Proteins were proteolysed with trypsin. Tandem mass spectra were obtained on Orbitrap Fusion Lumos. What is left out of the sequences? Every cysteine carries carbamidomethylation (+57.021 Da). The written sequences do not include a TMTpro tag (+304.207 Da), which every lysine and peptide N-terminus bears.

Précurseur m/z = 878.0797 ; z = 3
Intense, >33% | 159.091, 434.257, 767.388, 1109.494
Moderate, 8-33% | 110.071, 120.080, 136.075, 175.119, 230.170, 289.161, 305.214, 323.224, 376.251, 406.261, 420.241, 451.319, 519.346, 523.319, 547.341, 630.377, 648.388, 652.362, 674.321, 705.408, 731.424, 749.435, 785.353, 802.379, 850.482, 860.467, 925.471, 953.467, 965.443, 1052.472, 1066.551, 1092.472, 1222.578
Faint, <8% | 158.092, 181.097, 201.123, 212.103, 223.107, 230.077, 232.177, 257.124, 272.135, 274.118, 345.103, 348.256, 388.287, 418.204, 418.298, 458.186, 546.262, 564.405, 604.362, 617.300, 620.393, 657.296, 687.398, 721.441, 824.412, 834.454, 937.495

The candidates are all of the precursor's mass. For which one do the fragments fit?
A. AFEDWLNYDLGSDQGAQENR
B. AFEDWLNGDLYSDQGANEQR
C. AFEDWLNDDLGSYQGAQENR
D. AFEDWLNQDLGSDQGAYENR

C, i.e. AFEDWLNDDLGSYQGAQENR.

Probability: 0.99
Annotated peaks: 120.08 = imm. F | 136.08 = imm. Y | 158.09 = y(1)-NH3 | 159.09 = imm. W | 175.12 = y(1) | 230.08 = ND internal | 257.12 = QGA internal | 272.14 = y(2)-NH3 | 289.16 = y(2) | 305.21 = whole tag | 345.10 = NDD internal | 348.26 = a(1) | 376.25 = b(1) | 418.20 = y(3) | 458.19 = LNDD internal | 523.32 = b(2) | 546.26 = y(4) | 617.30 = y(5) | 652.36 = b(3) | 657.30 = y(6)-NH3 | 674.32 = y(6) | 767.39 = b(4) | 785.35 = y(7)-NH3 | 802.38 = y(7) | 925.47 = a(5) | 953.47 = b(5) | 965.44 = y(8) | 1052.47 = y(9) | 1066.55 = b(6) | 1092.47 = y(10)-NH3 | 1109.49 = y(10) | 1222.58 = y(11)